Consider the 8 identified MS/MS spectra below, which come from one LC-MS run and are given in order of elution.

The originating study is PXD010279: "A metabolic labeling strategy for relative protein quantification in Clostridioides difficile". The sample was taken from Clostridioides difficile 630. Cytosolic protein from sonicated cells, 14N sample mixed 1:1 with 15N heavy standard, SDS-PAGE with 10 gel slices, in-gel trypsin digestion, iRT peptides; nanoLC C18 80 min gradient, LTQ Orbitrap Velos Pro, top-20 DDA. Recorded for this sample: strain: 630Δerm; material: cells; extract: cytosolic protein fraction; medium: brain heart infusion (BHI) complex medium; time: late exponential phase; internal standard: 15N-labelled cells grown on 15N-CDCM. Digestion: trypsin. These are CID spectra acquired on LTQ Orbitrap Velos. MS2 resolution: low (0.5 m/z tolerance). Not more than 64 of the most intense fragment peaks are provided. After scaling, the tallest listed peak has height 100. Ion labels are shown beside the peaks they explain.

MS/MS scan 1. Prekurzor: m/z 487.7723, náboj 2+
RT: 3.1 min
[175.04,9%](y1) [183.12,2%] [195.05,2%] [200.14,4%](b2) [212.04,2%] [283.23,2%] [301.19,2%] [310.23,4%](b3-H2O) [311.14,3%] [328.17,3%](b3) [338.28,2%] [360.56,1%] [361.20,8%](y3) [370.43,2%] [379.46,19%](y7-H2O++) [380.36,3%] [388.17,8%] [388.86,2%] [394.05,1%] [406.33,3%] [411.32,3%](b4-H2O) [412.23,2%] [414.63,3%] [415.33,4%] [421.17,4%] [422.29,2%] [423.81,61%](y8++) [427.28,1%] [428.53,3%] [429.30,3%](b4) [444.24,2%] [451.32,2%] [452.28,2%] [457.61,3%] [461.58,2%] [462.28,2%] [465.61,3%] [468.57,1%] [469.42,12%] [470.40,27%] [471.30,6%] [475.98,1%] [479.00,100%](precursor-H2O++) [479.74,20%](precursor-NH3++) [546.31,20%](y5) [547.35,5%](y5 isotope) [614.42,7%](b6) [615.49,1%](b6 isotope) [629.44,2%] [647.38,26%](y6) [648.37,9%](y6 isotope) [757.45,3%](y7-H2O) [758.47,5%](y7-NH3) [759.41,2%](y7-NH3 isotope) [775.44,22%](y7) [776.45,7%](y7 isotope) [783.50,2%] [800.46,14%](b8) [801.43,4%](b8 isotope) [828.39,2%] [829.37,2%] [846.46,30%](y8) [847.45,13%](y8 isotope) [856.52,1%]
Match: KAQTGKGER
Posterior probability: 99%
Competing matches: none
Matched intensity: 77%
Precursor neutral mass: 973.530 Da

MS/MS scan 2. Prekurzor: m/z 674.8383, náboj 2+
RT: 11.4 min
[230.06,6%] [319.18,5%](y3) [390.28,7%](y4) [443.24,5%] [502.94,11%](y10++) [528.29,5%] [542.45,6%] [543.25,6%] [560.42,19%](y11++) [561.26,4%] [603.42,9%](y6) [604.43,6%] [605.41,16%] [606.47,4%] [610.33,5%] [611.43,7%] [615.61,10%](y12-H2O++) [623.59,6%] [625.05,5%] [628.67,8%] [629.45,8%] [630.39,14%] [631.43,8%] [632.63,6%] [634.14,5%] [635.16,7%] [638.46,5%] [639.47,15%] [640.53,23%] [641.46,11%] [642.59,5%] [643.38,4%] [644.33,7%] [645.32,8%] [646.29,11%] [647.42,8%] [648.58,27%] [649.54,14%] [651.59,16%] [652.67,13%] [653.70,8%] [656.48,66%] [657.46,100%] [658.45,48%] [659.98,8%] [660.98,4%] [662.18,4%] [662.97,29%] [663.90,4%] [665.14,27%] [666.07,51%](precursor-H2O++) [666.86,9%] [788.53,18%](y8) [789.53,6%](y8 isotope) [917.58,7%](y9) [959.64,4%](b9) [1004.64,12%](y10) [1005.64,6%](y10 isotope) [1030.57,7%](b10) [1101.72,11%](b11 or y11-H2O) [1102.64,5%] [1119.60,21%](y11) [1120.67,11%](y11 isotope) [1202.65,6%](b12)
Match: TQDSEGKNVAATK
Posterior probability: 99%
Competing matches: none
Matched intensity: 26%
Precursor neutral mass: 1347.662 Da

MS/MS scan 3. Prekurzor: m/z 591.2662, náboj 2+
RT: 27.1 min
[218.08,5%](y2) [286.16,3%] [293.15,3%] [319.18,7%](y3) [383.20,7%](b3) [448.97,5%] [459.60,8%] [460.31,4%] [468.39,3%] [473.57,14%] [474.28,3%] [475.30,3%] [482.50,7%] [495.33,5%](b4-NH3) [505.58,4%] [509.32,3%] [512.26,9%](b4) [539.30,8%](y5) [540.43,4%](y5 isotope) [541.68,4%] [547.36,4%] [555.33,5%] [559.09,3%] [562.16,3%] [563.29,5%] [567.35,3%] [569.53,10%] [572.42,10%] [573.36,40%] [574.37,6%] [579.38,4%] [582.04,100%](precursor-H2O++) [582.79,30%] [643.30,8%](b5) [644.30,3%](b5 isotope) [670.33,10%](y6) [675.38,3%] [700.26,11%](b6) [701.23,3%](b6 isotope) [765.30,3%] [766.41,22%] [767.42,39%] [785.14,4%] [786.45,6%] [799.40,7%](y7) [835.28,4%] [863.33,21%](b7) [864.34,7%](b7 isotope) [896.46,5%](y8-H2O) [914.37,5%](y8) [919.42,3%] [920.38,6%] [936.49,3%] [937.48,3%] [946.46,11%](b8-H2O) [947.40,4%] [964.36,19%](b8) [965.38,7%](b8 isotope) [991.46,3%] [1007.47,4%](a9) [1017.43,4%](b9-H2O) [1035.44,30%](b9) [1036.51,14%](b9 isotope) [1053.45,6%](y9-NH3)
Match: (pyro)-QRDEMGYTAK
Posterior probability: 99%
Competing matches: none
Matched intensity: 52%
Precursor neutral mass: 1180.518 Da

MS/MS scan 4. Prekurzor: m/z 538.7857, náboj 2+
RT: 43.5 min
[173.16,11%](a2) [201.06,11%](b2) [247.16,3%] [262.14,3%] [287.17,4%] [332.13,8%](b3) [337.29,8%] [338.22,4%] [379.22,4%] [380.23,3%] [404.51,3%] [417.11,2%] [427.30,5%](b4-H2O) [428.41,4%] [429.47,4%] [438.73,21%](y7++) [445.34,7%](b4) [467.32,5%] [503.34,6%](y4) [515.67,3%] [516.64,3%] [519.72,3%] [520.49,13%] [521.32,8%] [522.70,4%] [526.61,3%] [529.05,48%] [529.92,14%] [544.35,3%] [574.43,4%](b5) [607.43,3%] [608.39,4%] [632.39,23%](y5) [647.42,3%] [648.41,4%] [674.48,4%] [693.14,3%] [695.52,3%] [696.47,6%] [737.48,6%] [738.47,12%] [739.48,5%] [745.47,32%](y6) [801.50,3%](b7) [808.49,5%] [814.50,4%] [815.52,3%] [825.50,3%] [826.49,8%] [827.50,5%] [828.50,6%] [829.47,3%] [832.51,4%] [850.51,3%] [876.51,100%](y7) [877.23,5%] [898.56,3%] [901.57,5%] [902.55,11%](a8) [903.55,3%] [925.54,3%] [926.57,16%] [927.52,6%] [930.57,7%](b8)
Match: SIMIENIEK
Posterior probability: 99%
Competing matches: none
Matched intensity: 47%
Precursor neutral mass: 1075.557 Da

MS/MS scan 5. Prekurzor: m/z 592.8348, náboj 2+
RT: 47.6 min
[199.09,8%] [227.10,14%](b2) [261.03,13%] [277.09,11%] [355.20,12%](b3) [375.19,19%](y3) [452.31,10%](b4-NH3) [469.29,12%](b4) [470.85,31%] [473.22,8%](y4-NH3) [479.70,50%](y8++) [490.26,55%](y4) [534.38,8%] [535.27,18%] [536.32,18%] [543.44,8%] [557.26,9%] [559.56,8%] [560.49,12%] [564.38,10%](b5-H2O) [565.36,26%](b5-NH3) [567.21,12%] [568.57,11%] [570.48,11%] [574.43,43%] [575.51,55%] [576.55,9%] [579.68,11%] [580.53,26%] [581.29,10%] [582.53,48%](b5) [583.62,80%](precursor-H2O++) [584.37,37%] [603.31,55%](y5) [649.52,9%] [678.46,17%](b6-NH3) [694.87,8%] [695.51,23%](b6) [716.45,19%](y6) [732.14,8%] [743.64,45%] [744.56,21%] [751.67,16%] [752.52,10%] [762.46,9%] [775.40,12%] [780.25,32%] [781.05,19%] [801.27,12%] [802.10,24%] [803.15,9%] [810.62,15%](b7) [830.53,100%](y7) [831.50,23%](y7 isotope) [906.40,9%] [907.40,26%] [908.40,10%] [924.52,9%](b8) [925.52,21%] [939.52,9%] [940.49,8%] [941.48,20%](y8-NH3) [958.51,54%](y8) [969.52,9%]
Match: ILQNLLDNNK
Posterior probability: 99%
Competing matches: none
Matched intensity: 49%
Precursor neutral mass: 1183.655 Da

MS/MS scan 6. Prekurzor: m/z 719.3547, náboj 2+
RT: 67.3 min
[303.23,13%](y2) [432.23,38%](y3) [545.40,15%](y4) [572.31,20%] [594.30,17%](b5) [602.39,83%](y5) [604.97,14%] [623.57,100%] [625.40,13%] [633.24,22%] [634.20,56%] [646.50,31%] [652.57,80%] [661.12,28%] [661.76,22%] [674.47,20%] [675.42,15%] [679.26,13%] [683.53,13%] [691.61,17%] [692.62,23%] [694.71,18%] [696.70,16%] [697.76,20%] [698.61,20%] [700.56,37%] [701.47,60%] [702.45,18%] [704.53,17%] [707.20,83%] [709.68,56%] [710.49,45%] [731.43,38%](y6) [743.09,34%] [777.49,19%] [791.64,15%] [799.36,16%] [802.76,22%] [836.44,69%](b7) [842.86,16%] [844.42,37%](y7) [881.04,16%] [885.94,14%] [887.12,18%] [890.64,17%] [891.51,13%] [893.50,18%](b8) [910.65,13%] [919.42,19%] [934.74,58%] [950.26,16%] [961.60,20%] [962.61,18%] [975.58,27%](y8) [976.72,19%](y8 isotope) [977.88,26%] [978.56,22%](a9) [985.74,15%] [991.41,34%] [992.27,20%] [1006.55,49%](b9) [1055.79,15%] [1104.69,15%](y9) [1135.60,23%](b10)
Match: AVYEMLEGLEQR
Posterior probability: 99%
Competing matches: none
Matched intensity: 27%
Precursor neutral mass: 1436.695 Da

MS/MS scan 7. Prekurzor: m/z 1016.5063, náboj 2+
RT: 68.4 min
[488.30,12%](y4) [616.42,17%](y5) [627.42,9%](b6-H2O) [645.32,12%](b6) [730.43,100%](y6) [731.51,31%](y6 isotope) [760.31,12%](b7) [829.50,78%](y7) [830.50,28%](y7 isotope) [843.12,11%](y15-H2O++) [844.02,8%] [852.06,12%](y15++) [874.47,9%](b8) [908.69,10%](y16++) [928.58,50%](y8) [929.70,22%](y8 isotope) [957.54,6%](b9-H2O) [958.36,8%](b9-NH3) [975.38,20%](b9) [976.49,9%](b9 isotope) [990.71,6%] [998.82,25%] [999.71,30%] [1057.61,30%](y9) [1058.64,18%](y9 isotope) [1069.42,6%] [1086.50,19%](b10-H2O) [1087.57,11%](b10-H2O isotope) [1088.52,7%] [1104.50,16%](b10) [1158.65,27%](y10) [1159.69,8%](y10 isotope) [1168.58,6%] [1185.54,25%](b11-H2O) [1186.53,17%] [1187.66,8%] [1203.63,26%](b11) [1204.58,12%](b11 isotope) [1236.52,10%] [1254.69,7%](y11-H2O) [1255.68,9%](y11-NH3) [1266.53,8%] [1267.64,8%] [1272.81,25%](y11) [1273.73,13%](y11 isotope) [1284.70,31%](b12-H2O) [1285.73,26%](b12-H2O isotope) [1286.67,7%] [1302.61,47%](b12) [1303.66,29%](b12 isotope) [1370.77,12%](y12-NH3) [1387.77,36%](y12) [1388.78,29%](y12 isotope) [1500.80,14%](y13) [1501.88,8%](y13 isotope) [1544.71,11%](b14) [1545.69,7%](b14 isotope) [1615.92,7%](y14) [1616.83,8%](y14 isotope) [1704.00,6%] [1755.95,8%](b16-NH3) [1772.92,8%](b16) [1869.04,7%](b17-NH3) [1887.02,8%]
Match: DTLSDLDNTEVVNQDILK
Posterior probability: 99%
Competing matches: none
Matched intensity: 86%
Precursor neutral mass: 2030.998 Da

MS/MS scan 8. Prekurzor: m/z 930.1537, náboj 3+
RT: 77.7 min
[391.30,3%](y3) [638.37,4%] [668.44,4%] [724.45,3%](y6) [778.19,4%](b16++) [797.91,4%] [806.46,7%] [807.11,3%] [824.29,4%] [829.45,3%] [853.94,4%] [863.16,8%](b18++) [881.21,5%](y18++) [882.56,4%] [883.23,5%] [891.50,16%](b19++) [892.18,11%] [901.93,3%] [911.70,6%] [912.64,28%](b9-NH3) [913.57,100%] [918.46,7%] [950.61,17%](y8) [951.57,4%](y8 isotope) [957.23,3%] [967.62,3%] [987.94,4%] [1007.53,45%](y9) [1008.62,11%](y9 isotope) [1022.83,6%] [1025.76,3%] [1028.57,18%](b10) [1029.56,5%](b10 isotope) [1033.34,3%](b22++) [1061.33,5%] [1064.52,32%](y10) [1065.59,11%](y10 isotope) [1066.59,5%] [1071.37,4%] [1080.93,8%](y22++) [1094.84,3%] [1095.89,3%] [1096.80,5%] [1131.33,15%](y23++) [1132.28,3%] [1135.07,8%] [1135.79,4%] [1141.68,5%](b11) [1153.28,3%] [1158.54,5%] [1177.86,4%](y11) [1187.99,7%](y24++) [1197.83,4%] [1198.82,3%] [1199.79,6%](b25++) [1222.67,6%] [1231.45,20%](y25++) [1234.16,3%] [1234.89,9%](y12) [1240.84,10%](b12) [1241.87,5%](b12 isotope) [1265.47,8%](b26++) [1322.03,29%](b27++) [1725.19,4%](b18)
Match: DLVSLTDANVIVSGGLGLGGPEGFEMLK
Posterior probability: 99%
Competing matches: none
Matched intensity: 58%
Precursor neutral mass: 2787.439 Da